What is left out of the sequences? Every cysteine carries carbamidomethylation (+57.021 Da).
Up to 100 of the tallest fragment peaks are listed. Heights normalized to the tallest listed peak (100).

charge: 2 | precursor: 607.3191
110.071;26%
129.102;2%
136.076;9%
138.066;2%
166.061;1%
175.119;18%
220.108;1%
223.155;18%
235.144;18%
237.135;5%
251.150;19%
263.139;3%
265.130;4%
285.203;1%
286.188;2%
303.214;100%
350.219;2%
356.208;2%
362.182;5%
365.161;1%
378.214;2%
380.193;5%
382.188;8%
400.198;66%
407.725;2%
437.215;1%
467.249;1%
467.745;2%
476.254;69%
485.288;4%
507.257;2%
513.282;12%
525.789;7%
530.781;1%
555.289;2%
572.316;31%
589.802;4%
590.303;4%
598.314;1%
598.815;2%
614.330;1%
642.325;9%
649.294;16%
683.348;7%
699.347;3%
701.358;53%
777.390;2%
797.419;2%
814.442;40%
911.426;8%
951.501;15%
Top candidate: YVHIEGPDKR [0.99]
Calculated mass: 1212.6251 Da
Bond coverage: 8 of 9
Neutral mass: 1212.624 Da
Stretches of unproven order: P7-D8
Fragment annotation:
175.12 → y1
303.21 → y2
572.32 → y5
701.36 → y6
814.44 → y7
407.73 → y7^2+
951.50 → y8
476.25 → y8^2+
525.79 → y9^2+
263.14 → b2
400.20 → b3
513.28 → b4
642.33 → b5
699.35 → b6
911.43 → b8
285.20 → y2-H2O
286.19 → y2-NH3
555.29 → y5-NH3
683.35 → y6-H2O
797.42 → y7-NH3
467.25 → y8-H2O^2+
467.75 → y8-NH3^2+
382.19 → b3-H2O
235.14 → a2
485.29 → a4
614.33 → a5
598.31 → prec-H2O^2+
223.16 → internal HI-CO
237.14 → internal VH
251.15 → internal HI
350.22 → internal VHI
362.18 → internal HIE-H2O
380.19 → internal HIE
437.22 → internal HIEG
110.07 → Imm-H
136.08 → Imm-Y

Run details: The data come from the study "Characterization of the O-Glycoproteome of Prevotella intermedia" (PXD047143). Species: Prevotella intermedia ATCC 25611 = DSM 20706. Sample conditions: strain: ATCC 25611. Proteins were proteolysed with trypsin. Note that the instrument was Orbitrap Fusion Lumos.